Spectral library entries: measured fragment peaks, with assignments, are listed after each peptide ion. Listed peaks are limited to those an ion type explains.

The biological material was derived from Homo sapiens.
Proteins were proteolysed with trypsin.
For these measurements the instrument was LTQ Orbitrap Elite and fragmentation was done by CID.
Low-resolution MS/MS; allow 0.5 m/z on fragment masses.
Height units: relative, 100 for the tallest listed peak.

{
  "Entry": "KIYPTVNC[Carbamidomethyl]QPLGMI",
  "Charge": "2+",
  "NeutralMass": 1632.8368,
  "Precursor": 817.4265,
  "ions": {"752.0": [100, "b13++"], "1104.5": [67, "b9"], "530.2": [57, "y5"], "702.4": [49, "b6"], "1229.6": [45, "y11"], "686.6": [33, "b12++"], "1105.5": [32, "b9 isotope"], "932.3": [32, "y8"], "1230.6": [31, "y11 isotope"], "405.2": [21, "b3"], "1371.7": [19, "b12"], "1314.6": [19, "b11"], "933.4": [15, "y8 isotope"], "1392.7": [12, "y12"], "1393.6": [8, "y12 isotope"], "1372.6": [8, "b12 isotope"], "1315.7": [7, "b11 isotope"], "531.4": [6, "y5 isotope"], "703.5": [6, "b6 isotope"], "603.3": [5, "b5"], "1212.5": [4, "y11-NH3"]}
}
How sure: 99%